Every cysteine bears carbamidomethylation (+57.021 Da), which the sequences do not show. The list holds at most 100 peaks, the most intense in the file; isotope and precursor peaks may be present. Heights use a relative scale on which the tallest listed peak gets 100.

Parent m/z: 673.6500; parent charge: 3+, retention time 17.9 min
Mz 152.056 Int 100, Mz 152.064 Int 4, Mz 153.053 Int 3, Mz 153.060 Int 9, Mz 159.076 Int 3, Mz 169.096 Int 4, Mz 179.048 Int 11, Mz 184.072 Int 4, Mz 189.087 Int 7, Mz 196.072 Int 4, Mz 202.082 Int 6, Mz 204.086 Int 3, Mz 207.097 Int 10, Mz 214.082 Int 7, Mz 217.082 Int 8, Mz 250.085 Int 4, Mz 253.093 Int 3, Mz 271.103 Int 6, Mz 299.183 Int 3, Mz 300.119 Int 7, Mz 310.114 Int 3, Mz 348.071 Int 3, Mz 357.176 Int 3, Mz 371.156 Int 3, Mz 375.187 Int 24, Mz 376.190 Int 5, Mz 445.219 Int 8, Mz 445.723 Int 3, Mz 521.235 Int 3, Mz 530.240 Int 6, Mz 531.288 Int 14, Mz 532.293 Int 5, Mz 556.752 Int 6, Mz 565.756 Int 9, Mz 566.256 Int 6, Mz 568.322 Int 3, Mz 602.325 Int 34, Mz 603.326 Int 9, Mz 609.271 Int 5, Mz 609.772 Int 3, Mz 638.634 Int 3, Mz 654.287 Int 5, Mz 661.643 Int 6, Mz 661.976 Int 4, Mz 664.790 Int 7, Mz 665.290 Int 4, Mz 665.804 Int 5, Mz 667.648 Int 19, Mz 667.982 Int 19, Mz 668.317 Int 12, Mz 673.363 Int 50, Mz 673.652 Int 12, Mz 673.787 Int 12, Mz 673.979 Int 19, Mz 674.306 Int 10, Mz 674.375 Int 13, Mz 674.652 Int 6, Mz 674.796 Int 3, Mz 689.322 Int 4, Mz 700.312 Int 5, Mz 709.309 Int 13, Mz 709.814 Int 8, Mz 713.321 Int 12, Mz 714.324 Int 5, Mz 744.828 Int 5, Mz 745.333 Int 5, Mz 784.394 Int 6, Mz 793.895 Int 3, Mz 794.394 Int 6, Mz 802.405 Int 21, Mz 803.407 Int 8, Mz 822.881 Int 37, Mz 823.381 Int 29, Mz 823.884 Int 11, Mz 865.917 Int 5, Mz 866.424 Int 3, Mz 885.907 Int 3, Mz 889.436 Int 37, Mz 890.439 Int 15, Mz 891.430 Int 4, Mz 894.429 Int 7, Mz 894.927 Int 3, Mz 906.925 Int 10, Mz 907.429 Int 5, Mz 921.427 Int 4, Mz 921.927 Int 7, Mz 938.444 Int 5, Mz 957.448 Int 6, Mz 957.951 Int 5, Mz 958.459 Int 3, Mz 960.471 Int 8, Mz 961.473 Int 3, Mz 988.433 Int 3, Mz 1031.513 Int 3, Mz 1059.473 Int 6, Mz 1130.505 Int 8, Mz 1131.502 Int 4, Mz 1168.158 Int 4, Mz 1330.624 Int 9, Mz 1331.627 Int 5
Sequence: GSSGGSGAKPSDAASEAARPATS
Match probability: 0.99
Alternative assignments: none in contention
Modified residues: none; Monoisotopic mass: 2017.9301 Da; Cleavages seen: 13 of 22; Observed mass: 2017.928 Da; Specificity: one end was not made by the enzyme; Order not shown by the fragments: G1-S3, G5-S6, G7-K9, P10-D12, E16-A17, P20-A21
Fragment assignments: 159.076 -> internal AS | 169.096 -> internal PA | 184.072 -> internal SGG-H2O | 189.087 -> y2-H2O+ | 202.082 -> internal SGG | 207.097 -> y2+ | 214.082 -> b3-H2O+ | 217.082 -> internal SE | 271.103 -> b4-H2O+ | 299.183 -> internal AAR | 300.119 -> internal PSD | 357.176 -> y4-H2O+ | 371.156 -> internal PSDA | 375.187 -> y4+ | 376.190 -> y4+ iso1 | 445.219 -> y9++ | 445.723 -> y9++ iso1 | 521.235 -> b13-H2O++ | 530.240 -> b13++ | 531.288 -> y5+ | 532.293 -> y5+ iso1 | 556.752 -> b14-H2O++ | 565.756 -> b14++ | 566.256 -> b14++ iso1 | 602.325 -> y6+ | 603.326 -> y6+ iso1 | 609.271 -> b15++ | 609.772 -> b15++ iso1 | 664.790 -> b16-H2O++ | 665.290 -> b16-H2O++ iso1 | 667.648 -> precursor-H2O+++ | 667.982 -> precursor-H2O+++ iso1 | 668.317 -> precursor-H2O+++ iso2 | 673.652 -> precursor+++ | 689.322 -> b9+ | 700.312 -> b17-H2O++ | 709.309 -> b17++ | 709.814 -> b17++ iso1 | 744.828 -> b18++ | 745.333 -> b18++ iso1 | 784.394 -> y8-H2O+ | 793.895 -> y17++ | 794.394 -> y17++ iso1 | 802.405 -> y8+ | 803.407 -> y8+ iso1 | 822.881 -> b19++ | 823.381 -> b19++ iso1 | 823.884 -> b19++ iso2 | 865.917 -> y19++ | 866.424 -> y19++ iso1 | 885.907 -> y20-NH3++ | 889.436 -> y9+ | 890.439 -> y9+ iso1 | 894.429 -> y20++ | 894.927 -> y20++ iso1 | 906.925 -> b21++ | 907.429 -> b21++ iso1 | 957.448 -> b22++ | 957.951 -> b22++ iso1 | 958.459 -> b22++ iso2 | 960.471 -> y10+ | 961.473 -> y10+ iso1 | 988.433 -> b12+ | 1031.513 -> y11+ | 1059.473 -> b13+ | 1130.505 -> b14+ | 1131.502 -> b14+ iso1 | 1330.624 -> y14+ | 1331.627 -> y14+ iso1

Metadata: Proteins digested either in solution (ISD) or by protein aggregation capture (PAC); optional plasma pretreatments coded SMSC and RPR; LC-MS/MS proteomics. The enzyme used for digestion was trypsin. The spectra were recorded with HCD fragmentation.